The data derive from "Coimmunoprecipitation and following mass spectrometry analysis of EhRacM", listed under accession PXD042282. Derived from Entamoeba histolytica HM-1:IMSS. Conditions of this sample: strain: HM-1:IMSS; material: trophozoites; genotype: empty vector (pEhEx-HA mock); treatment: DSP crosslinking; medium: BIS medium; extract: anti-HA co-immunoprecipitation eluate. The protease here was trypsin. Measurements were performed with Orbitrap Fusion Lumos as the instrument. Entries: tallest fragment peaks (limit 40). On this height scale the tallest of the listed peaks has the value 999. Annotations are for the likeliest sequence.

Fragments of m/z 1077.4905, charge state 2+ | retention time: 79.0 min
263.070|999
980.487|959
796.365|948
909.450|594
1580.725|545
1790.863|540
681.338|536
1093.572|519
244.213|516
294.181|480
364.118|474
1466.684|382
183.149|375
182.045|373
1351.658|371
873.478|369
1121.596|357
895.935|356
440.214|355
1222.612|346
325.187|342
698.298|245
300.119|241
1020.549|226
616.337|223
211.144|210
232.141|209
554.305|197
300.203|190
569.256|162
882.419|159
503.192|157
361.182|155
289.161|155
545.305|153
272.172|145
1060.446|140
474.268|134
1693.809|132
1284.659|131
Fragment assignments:
* 294.181 = y2
* 681.338 = y5
* 796.365 = y6
* 909.450 = y7
* 980.487 = y8
* 1093.572 = y9
* 1222.612 = y10
* 1351.658 = y11
* 1466.684 = y12
* 1580.725 = y13
* 1693.809 = y14
* 1790.863 = y15
* 895.935 = y15++
* 263.070 = b2
* 364.118 = b3
* 300.119 = b3-CH4SO
* 183.149 = PL-CO internal
* 211.144 = PL internal
* 325.187 = PLN internal
* 440.214 = PLND internal
* 503.192 = IDC[+57.0215]N internal
* 569.256 = PLNDE internal
* 698.298 = PLNDEE internal
Best candidate: DM[+15.9949]TPLNDEELAIDC[+57.0215]NLFK
Conf.: secure
Calculated mass: 2152.9657 Da; Matched intensity: 73%; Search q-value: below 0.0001; Taxon: Entamoeba histolytica; Precursor neutral mass: 2152.966 Da